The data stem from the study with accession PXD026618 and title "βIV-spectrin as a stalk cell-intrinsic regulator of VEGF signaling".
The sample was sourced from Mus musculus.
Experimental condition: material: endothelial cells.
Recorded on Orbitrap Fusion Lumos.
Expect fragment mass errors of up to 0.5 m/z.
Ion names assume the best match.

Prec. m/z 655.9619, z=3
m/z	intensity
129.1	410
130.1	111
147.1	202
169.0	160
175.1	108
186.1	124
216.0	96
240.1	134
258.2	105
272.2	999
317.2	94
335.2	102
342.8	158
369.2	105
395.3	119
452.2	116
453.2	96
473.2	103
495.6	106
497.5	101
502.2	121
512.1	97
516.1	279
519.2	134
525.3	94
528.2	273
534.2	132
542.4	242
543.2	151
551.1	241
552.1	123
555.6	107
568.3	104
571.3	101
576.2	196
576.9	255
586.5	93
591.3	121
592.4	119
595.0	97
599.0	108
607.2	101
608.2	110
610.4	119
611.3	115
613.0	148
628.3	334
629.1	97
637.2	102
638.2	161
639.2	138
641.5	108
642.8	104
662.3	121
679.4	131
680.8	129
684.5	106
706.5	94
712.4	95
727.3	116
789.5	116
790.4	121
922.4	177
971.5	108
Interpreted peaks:
ion	m/z
y1-H2O	129.1
y1	147.1
b2-H2O	240.1
b2	258.2
y3-H2O	317.2
y3	335.2
b3-H2O	369.2
b4	534.2
y5	551.1
y6-NH3	662.3
y6	679.4
b6-H2O	712.4
y14^2 or y7-NH3	790.4
y8	922.4
Proposed peptides:
1. EKEM(ox)PVEGQDQQTDSTK: 0.99
Modified residues: oxidation on M4; Elemental formula: C78H128N22O35S; Theoretical neutral mass: 1964.8633 Da; Share of listed intensity explained: 22%; Cleavages seen: 7 of 16; Observed mass: 1964.864 Da; Residues whose order the peaks leave open: E1-K2, E3-M4, P5-Q9, D10-Q11, T13-D14, S15-T16